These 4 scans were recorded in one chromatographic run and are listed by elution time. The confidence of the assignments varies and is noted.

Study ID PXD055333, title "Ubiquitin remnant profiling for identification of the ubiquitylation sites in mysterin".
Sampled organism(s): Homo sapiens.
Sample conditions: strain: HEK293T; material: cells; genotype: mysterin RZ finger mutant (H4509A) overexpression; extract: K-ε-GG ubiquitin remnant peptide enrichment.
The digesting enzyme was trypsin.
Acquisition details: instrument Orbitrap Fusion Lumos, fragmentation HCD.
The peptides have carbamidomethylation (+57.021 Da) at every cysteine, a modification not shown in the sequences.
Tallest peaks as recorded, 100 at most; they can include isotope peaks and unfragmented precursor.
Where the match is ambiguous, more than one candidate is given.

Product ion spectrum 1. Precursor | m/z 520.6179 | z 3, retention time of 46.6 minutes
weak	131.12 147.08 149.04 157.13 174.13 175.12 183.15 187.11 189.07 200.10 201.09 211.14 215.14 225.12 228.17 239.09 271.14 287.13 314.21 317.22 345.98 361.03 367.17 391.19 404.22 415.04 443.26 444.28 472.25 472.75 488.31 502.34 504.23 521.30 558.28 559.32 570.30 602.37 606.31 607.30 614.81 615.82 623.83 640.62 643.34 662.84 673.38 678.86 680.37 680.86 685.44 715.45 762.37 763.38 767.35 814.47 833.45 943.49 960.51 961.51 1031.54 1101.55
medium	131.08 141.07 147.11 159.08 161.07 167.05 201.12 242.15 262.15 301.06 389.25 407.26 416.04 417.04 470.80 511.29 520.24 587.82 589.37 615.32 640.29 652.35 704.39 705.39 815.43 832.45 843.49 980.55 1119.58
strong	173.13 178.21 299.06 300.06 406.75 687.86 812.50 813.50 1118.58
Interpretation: SIIQSAQQDSIK(gg)K
Match confidence: 0.98
Backbone bonds with an ion: 11 of 12
Fragment ions: 147.11 -> y1 | 173.13 -> a2 | 174.13 -> a2 13C | 201.12 -> b2 | 287.13 -> int QSA | 314.21 -> b3 | 389.25 -> y2 | 472.25 -> y7-NH3 2+ | 472.75 -> y7-NH3 2+ 13C | 502.34 -> y3 | 511.29 -> b5-H2O | 589.37 -> y4 | 614.81 -> y10-H2O 2+ | 615.32 -> y10-NH3 2+ | 615.82 -> y10-NH3 2+ 13C | 680.37 -> y11 2+ | 704.39 -> y5 | 705.39 -> y5 13C | 815.43 -> y6-NH3 | 832.45 -> y6 | 833.45 -> y6 13C | 943.49 -> y7-NH3 | 960.51 -> y7 | 961.51 -> y7 13C | 1031.54 -> y8 | 1101.55 -> y9-NH3 | 1118.58 -> y9 | 1119.58 -> y9 13C
Likely co-fragmented peptide: GMAEGHHAVNIEGLK/3 at m/z 521.60, with 189.07 -> b2 | 317.22 -> y3 | 673.38 -> y6 | 843.49 -> y8 | 980.55 -> y9

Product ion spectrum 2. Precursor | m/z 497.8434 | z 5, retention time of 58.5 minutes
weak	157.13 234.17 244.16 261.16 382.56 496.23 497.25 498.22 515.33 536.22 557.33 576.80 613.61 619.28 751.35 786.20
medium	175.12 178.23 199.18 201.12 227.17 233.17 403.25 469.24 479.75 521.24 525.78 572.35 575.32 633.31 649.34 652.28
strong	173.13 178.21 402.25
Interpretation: SLENYHFVDEHGK(gg)DQGINIR
Match confidence: 0.90
Backbone bonds with an ion: 5 of 19
Fragment ions: 173.13 -> a2 | 175.12 -> y1 | 201.12 -> b2 | 402.25 -> y3 | 403.25 -> y3 13C | 515.33 -> y4 | 572.35 -> y5

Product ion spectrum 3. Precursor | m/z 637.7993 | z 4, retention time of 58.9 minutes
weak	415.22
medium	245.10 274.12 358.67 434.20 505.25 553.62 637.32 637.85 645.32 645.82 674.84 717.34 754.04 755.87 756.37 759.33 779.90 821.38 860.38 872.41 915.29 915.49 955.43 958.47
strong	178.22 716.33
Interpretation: ICANHYITPMM(ox)ELK(gg)PNAGSDR
Match confidence: 0.45
Other contenders: ICANHYITPM(ox)MELK(gg)PNAGSDR - 0.45
Fragment ions (first sequence): 274.12 -> b2 | 358.67 -> y7 2+ | 434.20 -> y4 | 505.25 -> y5 | 716.33 -> y7 | 717.34 -> y7 13C | 759.33 -> b6 | 872.41 -> b7 | 955.43 -> b8-H2O | 958.47 -> y8

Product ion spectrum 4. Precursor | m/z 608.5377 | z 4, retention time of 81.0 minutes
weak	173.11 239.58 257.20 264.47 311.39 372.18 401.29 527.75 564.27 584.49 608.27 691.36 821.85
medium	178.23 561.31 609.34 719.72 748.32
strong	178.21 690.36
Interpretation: AEK(gg)ECKIEYDDFVECLLR
Match confidence: 0.45
Other contenders: AEKECK(gg)IEYDDFVECLLR - 0.45
Fragment ions (first sequence): 401.29 -> y3 | 561.31 -> y4 | 690.36 -> y5 | 691.36 -> y5 13C | 748.32 -> b11 2+ | 821.85 -> b12 2+